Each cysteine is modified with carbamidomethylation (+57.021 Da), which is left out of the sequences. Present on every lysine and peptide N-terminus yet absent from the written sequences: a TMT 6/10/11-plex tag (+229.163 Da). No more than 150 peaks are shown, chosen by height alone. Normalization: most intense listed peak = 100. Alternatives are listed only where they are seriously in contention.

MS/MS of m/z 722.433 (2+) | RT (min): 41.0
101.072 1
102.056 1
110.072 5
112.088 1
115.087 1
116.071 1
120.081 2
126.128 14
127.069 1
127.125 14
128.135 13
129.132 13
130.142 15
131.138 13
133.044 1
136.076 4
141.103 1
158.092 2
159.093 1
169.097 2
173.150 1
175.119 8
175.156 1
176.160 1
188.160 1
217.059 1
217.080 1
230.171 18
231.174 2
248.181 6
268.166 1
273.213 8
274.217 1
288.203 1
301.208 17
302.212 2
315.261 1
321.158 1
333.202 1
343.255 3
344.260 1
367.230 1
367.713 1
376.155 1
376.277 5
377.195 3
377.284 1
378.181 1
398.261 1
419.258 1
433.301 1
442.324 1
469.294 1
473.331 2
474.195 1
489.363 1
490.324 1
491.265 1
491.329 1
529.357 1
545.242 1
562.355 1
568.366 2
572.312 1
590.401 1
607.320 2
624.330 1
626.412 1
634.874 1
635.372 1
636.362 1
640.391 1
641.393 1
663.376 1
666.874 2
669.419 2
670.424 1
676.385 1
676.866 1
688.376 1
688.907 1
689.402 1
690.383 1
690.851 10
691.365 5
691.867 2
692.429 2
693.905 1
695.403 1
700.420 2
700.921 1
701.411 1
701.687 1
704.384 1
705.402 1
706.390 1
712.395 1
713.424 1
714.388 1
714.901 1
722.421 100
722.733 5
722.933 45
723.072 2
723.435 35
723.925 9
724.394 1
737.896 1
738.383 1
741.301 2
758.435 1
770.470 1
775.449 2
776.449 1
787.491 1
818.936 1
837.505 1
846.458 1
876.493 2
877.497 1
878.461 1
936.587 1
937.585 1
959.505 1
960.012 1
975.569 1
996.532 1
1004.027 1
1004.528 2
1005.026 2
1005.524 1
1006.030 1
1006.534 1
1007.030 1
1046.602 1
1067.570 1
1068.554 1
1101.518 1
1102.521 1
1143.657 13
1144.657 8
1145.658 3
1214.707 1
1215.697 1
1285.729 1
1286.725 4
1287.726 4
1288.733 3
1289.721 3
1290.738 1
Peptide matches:
- APAVTPAVLGYR (confidence 99%)
Modified residues: only the fixed ones | Molecular formula: C64[13C]4H111N16[15N]O17 | Bonds covered: 7 of 11 | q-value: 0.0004
Peak labels:
m/z 112.088: immonium R-NH3
m/z 126.128: tag reporter
m/z 127.125: tag reporter
m/z 128.135: tag reporter
m/z 129.132: tag reporter
m/z 130.142: tag reporter
m/z 131.138: tag reporter
m/z 136.076: immonium Y
m/z 158.092: y1-NH3
m/z 175.119: y1
m/z 230.171: tag ion
m/z 231.174: tag ion iso1
m/z 268.166: internal-PAV
m/z 273.213: a1
m/z 274.217: a1 iso1
m/z 301.208: b1
m/z 302.212: b1 iso1
m/z 321.158: y2-NH3
m/z 377.195: y3-H2O
m/z 378.181: y3-NH3
m/z 398.261: b2
m/z 469.294: b3
m/z 491.265: y4-NH3
m/z 568.366: b4
m/z 669.419: b5
m/z 670.424: b5 iso1
m/z 713.424: precursor-H2O++
m/z 775.449: y7
m/z 776.449: y7 iso1
m/z 837.505: b7
m/z 876.493: y8
m/z 877.497: y8 iso1
m/z 975.569: y9
m/z 1046.602: y10
m/z 1143.657: y11
m/z 1144.657: y11 iso1
m/z 1145.658: y11 iso2

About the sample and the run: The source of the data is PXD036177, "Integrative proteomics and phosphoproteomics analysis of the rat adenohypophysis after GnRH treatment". Organism of origin: Rattus norvegicus. Sample details: material: adenohypophysis; multiplexed conditions: negative control and GnRH (gonadorelin) treated. Proteins were digested with trypsin. Instrument and fragmentation method: Q Exactive HF, HCD.